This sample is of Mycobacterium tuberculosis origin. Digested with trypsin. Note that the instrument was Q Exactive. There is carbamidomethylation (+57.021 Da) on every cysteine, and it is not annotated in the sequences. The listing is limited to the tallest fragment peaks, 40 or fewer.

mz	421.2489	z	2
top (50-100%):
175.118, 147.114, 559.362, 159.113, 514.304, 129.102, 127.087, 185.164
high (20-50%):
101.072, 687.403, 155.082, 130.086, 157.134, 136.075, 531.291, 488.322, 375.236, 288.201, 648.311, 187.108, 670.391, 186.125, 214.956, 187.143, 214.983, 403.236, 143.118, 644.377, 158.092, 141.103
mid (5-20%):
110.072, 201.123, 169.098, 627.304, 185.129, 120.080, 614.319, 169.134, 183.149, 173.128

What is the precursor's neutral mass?
The neutral mass is 840.483 Da, from (m/z − 1.00728) × 2.

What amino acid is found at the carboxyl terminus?
Arginine, written R.

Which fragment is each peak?
101.072 Imm-Q, 127.087 a2, 155.082 b2, 158.092 y1-NH3, 175.118 y1, 288.201 y2, 375.236 y3, 488.322 y4, 559.362 y5, 670.391 y6-NH3, 687.403 y6

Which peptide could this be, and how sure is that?
1) GPQALSLR [99%]

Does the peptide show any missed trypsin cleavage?
No missed sites.

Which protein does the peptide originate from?
Cold shock protein B cspB (cspD, A0A045HUX4), residues 56 to 63; the same sequence is also encoded elsewhere (other genes: 2).

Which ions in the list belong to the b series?
b2.